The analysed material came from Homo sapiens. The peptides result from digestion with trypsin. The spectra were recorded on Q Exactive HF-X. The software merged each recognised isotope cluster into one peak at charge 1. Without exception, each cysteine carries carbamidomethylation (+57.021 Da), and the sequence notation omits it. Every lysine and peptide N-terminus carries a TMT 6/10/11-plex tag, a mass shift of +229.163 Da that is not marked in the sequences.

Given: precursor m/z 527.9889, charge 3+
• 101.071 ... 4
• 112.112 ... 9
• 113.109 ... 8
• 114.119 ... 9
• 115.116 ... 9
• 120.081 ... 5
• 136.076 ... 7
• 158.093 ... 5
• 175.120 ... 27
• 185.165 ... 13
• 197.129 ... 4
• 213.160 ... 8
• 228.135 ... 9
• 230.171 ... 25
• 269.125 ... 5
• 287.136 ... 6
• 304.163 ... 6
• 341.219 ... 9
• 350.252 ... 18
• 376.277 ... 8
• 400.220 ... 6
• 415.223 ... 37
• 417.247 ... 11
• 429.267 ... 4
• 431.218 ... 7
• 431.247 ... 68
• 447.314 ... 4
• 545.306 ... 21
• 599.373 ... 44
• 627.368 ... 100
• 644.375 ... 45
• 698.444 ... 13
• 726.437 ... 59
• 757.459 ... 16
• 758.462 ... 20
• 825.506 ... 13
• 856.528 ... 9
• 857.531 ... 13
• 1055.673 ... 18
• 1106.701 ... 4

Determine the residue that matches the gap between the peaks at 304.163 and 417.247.
The difference is 113.084, which corresponds to leucine or isoleucine (L/I), residue mass 113.084.

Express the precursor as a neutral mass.
Neutral mass: 1580.945 Da; formula: (m/z − 1.00728) × 3.

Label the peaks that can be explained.
imm(Q) at 101.071, y1-NH3 at 158.093, y1 at 175.120, internal-VL-CO at 185.165, internal-PV at 197.129, internal-VL at 213.160, internal-VQ at 228.135, whole tag at 230.171, y2-NH3 at 287.136, y2 at 304.163, internal-LVQ at 341.219, y3-NH3 at 400.220, y3 at 417.247, b3 at 431.247, y4 at 545.306, a5 at 599.373, b5 at 627.368, y5 at 644.375, a6 at 698.444, b6 at 726.437, y6 at 757.459, b7 at 825.506, y7 at 856.528

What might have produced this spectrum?
SGGPVVVLVQLER - 0.99

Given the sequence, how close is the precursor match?
Error in ppm: -0.3 (calculated m/z 527.9890).

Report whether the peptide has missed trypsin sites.
None.

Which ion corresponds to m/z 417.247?
mz=417.247; ion=y3; description=the last 3 residues (LER), charge 1+